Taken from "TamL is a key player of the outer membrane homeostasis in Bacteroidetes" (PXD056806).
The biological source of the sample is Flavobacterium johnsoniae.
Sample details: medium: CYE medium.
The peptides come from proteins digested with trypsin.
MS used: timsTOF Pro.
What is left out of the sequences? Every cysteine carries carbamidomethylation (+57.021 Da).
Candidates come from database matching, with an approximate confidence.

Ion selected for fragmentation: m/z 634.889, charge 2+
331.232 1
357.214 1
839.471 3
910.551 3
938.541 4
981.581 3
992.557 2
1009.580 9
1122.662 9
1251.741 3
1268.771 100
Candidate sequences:
* KLDRPTQVALK (80%)
* KLDRPTQVAIK (15%)
These differ only by I and L, which have the same mass.
Peak labels, assuming the first:
1268.771  prec
1009.580  b9
1122.662  b10
938.541  b8
910.551  a8
839.471  b7
981.581  a9
992.557  b9-NH3
331.232  y3
357.214  b3